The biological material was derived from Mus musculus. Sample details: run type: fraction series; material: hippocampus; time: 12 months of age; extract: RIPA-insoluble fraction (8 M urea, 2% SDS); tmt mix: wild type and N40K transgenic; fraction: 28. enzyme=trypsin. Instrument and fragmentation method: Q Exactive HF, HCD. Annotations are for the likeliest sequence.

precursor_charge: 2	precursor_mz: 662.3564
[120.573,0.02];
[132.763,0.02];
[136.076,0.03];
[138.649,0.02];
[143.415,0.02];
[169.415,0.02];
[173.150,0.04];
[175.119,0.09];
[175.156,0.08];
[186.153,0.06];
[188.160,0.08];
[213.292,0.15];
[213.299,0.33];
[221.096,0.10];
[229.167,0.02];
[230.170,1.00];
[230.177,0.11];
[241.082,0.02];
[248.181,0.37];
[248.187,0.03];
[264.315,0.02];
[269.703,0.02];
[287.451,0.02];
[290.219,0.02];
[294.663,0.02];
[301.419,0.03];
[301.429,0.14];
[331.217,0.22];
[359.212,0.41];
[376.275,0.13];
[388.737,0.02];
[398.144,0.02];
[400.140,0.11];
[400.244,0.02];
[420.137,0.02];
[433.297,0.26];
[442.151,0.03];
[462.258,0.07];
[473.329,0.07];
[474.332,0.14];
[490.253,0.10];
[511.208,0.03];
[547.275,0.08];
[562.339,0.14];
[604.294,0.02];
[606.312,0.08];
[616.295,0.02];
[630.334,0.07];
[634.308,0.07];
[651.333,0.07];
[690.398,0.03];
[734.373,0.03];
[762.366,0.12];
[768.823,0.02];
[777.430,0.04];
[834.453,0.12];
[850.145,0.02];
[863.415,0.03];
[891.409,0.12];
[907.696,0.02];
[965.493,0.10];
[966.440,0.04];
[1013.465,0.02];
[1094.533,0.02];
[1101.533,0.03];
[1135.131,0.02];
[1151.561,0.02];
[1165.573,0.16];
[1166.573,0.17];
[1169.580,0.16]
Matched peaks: {"y1 +K[+229.1629]": 376.28, "y2 +G": 433.30, "y3 +E": 562.34, "y4 +Q": 690.40, "y5 +S": 777.43, "y6 +G": 834.45, "y7 +M": 965.49, "b1 +[+229.1629]-E": 359.21, "b2 +M": 490.25, "b3 +G": 547.28, "b4 +S": 634.31, "b5 +Q": 762.37, "b6 +E": 891.41, "b4-H2O": 616.30, "a1": 331.22, "a2": 462.26, "a4": 606.31, "a5": 734.37, "a6": 863.42, "tag ion": 230.17}
Interpretation: [+229.1629]-EMGSQEGK[+229.1629] (confidence 99%)
PTMs: a TMT 6/10/11-plex tag on the N-terminus and a TMT 6/10/11-plex tag on K8 | Precursor error: +5.8 ppm | Explained intensity: 50% | Protein match: Telomerase-binding protein EST1A (Smg6, P61406) | Protein positions: 1165-1172 | Precursor neutral mass: 1322.698 Da